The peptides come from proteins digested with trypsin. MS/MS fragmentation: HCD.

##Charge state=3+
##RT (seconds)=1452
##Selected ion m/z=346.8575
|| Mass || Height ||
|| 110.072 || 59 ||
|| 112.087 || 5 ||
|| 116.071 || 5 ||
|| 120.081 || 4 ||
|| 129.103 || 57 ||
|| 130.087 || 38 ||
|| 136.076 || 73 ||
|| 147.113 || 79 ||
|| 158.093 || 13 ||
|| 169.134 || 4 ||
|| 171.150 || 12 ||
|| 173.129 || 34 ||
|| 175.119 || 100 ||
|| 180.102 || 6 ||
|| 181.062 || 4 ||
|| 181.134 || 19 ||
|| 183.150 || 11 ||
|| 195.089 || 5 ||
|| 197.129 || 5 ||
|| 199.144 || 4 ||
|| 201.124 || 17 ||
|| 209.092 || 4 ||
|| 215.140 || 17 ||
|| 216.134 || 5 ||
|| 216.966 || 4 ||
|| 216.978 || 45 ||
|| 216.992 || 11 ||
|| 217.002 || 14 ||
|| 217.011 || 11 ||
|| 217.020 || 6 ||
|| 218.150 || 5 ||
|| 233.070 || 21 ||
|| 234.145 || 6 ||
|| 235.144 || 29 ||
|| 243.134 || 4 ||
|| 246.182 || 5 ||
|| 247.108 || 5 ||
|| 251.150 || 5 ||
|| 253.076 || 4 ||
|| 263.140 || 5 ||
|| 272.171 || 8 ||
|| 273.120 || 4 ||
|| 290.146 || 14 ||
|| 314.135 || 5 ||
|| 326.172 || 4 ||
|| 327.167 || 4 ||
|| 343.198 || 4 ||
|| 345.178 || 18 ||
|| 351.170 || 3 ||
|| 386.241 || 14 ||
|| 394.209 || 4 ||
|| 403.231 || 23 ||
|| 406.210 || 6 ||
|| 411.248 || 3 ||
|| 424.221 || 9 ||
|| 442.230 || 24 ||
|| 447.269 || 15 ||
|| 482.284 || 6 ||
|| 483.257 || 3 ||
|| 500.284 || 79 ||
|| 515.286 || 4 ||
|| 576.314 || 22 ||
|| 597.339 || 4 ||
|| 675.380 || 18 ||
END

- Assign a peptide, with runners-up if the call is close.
  KSEPPPLDR
Reliability: very high, 99%

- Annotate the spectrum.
  m/z 112.087: R-NH3 immonium
m/z 158.093: y1-NH3+
m/z 175.119: y1+
m/z 216.134: b2+
m/z 273.120: y2-NH3+
m/z 290.146: y2+
m/z 314.135: internal SEP
m/z 326.172: internal PLD
m/z 327.167: b3-H2O+
m/z 345.178: b3+
m/z 403.231: y3+
m/z 424.221: b4-H2O+
m/z 442.230: b4+
m/z 483.257: y4-NH3+
m/z 500.284: y4+
m/z 597.339: y5+

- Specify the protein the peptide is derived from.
  Large ribosomal subunit protein mL37 (MRPL37, Q9BZE1, Homo sapiens), residues 40 to 48.

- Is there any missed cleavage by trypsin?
  1, on the C-terminal side of K1.